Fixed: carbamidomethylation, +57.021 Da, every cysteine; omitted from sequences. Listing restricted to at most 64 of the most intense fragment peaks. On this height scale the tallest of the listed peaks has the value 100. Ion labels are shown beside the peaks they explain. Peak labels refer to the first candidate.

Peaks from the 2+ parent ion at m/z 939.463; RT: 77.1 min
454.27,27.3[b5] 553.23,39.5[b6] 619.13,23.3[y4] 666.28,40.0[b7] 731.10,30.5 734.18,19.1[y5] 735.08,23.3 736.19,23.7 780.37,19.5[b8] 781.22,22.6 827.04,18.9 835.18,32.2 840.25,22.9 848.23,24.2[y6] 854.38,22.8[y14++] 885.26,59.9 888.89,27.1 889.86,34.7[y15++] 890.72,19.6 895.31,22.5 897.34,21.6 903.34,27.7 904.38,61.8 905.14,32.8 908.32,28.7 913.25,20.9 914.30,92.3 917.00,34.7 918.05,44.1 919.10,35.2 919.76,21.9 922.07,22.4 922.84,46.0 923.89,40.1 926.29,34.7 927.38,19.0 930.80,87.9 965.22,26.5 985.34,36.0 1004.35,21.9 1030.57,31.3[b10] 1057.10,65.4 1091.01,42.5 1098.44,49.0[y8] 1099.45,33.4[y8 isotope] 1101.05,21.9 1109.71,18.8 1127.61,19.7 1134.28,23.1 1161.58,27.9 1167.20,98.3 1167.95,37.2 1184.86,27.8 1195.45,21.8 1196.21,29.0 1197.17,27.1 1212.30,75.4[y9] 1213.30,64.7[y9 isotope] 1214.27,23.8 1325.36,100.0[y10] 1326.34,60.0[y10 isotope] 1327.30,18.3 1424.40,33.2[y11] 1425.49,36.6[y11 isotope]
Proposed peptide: VAGLLVLNYSNDYNHW
Reliability: 0.99
PTMs: none
Formula: C87H124N22O25
Calculated mass: 1876.9108 Da
Explained intensity: 32%
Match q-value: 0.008
Precursor neutral mass: 1876.911 Da
Peptide ends: one end was not made by the enzyme

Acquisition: Experimental condition: material: liver. Protein cleavage by trypsin. For these spectra the fragmentation method was CID. Fragment m/z values are accurate only to about 0.5.